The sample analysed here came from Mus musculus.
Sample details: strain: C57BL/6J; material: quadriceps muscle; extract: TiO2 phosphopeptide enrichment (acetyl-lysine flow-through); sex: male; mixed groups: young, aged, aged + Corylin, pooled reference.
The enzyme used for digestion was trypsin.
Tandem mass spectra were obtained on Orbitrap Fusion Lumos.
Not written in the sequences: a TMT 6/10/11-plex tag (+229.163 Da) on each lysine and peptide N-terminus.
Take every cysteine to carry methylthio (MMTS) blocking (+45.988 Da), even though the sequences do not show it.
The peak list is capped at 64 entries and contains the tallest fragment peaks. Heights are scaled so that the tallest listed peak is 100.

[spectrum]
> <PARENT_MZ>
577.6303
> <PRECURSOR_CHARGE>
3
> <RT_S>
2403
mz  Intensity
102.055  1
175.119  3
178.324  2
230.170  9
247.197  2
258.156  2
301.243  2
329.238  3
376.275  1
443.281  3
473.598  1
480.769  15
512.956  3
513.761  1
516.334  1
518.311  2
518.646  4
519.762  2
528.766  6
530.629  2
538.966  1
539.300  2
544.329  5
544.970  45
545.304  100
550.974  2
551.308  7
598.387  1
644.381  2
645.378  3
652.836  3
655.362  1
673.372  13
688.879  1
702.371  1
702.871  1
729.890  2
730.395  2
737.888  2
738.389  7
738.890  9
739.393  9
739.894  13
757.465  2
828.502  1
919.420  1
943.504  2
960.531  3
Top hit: VNTEPCVKT[+79.9663]R
Confidence in the match: very strong, 99%
PTMs: phosphorylation on T9 | Calculated monoisotopic mass: 1729.8662 Da | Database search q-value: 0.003 | Observed mass: 1729.869 Da
Fragment matches: {"imm(E)": 102.055, "y1": 175.119, "tag ion": 230.170, "y2-H3PO4": 258.156, "a1": 301.243, "b1": 329.238, "b2": 443.281, "y6-H3PO4^2": 480.769, "a3": 516.334, "b3": 544.329, "precursor-H3PO4^3": 544.970, "a4": 645.378, "y9-H3PO4^2": 652.836, "b4-H2O": 655.362, "b4": 673.372, "b9-H3PO4^2": 729.890, "b9-H3PO4^2 13C": 730.395, "b6": 919.420, "y6-H3PO4": 960.531}